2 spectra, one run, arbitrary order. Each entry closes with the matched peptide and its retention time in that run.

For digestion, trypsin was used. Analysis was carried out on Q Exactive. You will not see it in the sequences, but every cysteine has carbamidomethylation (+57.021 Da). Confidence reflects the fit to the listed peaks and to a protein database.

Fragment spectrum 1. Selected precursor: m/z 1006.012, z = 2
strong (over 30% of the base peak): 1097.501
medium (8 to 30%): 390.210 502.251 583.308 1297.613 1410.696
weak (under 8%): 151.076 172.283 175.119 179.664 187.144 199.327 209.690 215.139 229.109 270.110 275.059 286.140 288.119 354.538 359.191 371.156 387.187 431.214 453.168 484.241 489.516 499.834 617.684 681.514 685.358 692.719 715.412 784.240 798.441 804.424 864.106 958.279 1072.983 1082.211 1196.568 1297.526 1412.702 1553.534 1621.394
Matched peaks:
y1 +R	175.119
y3 +SQ	390.210
y9	1097.501
y10 +V	1196.568
y11 +T	1297.613
y12 +I	1410.696
b2 +TI	215.139
b4 +TD	431.214
b5 +A	502.251
b5-18	484.241
b6-18	583.308
a2	187.144
internal TDA-18	270.110
internal DAV	286.140
internal TDA	288.119
internal TDAV	387.187
Top candidate: TITDAVITVPAYFNDSQR (prob. 99%)
Recorded at 82.9 min

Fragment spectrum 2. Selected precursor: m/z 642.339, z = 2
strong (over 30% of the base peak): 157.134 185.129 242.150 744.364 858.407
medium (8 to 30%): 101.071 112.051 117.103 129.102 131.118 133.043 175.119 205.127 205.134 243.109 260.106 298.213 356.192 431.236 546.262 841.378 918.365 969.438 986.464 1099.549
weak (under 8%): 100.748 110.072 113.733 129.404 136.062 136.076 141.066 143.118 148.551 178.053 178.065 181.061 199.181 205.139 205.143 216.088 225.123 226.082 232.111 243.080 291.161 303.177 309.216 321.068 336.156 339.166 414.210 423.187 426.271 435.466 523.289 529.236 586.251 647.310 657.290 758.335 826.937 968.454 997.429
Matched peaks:
y1 +R	175.119
y2 +Q	303.177
y3 +Q	431.236
y4 +D	546.262
y5 +T	647.310
y6 +P	744.364
y7 +N	858.407
y8 +Q	986.464
y9 +I	1099.549
b2 +AI	185.129
b3 +I	298.213
b4 +Q	426.271
y3-17	414.210
y4-17	529.236
y7-17	841.378
y8-18	968.454
y8-17	969.438
b5-17	523.289
a2	157.134
internal IQ	242.150
internal QN	243.109
internal IQN	356.192
imm(Q)	101.071
Top candidate: AIIQNPTDQQR (prob. 99%)
Recorded at 39.1 min